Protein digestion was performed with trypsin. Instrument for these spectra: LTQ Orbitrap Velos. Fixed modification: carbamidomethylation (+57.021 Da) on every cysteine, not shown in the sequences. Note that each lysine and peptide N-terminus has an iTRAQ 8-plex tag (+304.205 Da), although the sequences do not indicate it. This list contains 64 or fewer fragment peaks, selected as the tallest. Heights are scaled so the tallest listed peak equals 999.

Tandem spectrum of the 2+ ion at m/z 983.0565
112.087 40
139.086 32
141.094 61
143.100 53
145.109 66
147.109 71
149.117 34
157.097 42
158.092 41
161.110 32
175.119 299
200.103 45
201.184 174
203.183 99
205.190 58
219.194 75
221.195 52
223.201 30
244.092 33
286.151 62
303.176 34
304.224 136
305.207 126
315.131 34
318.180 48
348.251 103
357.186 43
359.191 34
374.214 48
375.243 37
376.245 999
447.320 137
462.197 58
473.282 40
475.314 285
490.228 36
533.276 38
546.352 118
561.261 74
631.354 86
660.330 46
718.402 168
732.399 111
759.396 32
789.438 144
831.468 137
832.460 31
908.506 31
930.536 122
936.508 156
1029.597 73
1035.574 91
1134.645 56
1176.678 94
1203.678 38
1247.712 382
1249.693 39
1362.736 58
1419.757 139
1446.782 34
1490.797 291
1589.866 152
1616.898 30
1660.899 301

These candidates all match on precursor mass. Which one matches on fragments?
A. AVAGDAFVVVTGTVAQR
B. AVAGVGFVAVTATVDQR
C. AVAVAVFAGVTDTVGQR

A fits best. The counts of b and y ions that match are 23 for A, 9 for B and 8 for C.

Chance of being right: 99%
Fragment annotation:
* 376.245 = b1
* 1247.712 = y12
* 175.119 = y1
* 1490.797 = y15
* 475.314 = b2
* 718.402 = b5
* 936.508 = b7
* 1589.866 = y16
* 789.438 = b6
* 1419.757 = y14
* 447.320 = a2
* 831.468 = y8
* 930.536 = y9
* 546.352 = b3
* 732.399 = y7
* 348.251 = a1
* 1176.678 = y11
* 1035.574 = b8
* 631.354 = y6
* 1029.597 = y10
* 286.151 = y2-NH3
* 1362.736 = y13
* 1134.645 = b9
* 318.180 = internal AFV
* 374.214 = y3
* 200.103 = internal AQ
* 357.186 = y3-NH3
* 158.092 = y1-NH3
* 473.282 = y4
* 112.087 = imm. R-NH3
* 359.191 = internal VTGT
* 315.131 = internal AGDA
* 303.176 = y2
* 244.092 = internal AGD